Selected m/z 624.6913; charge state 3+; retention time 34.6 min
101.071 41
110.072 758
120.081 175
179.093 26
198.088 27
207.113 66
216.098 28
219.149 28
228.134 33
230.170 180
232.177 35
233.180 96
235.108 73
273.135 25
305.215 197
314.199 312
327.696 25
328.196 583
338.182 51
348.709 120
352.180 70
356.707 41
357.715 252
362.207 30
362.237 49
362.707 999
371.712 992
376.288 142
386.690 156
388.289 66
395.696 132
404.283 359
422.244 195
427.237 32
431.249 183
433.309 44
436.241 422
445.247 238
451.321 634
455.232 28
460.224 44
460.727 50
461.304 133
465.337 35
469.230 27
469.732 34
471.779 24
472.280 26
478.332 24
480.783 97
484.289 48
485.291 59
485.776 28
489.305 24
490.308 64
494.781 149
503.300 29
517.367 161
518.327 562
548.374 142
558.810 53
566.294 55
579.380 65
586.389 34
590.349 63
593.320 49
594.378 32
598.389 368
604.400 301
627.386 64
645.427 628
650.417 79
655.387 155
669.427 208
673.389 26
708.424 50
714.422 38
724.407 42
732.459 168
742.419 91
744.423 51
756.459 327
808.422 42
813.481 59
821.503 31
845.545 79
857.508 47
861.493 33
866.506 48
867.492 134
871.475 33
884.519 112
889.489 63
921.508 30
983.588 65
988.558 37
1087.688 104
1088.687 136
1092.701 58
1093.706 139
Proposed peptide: (+304.21)-GVGHSFVQSAFK(+304.21)
Confidence: 0.99
Modified residues: a TMTpro tag on the N-terminus and a TMTpro tag on K12
Mass error: -1.6 ppm
Explained intensity: 59%
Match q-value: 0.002
From protein: Phosphopentomutase (PGM2, Q96G03)
Observed mass: 1871.052 Da
Cleavage: one end was not made by the enzyme
Peak identities: b5-H2O 2+ = 362.707 | b5 2+ = 371.712 | imm(H) = 110.072 | y1 = 451.321 | b4 2+ = 328.196 | b3 = 518.327 | b6-H2O 2+ = 436.241 | y2 = 598.389 | y4 = 756.459 | b6 2+ = 445.247 | y3 = 669.427 | whole tag = 305.215 | imm(F) = 120.081 | b4 = 655.387 | b7 2+ = 494.781 | y5-NH3 = 867.492 | b2 = 461.304 | y5 = 884.519 | b5 = 742.419 | internal SF = 235.108 | internal SF-CO = 207.113 | y6 = 983.588 | a4 = 627.386 | b6 = 889.489 | b8 2+ = 558.810 | b9-H2O 2+ = 593.320 | b1 = 362.237 | y5-H2O = 866.506 | a2 = 433.309 | b5-H2O = 724.407 | imm(Q) = 101.071 | a5 = 714.422 | b7 = 988.558 | a6 = 861.493 | internal VQ = 228.134 | b6-H2O = 871.475 | b7-H2O 2+ = 485.776 | internal QS = 216.098 | internal QS-H2O = 198.088

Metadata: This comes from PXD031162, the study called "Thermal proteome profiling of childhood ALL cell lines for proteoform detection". The biological material was derived from Homo sapiens. Experimental condition: material: cells; health: childhood B cell precursor acute lymphoblastic leukemia; extract: soluble protein after heat treatment; fraction: 57. Digestion of the proteins employed trypsin. Data were collected with HCD fragmentation on Q Exactive HF.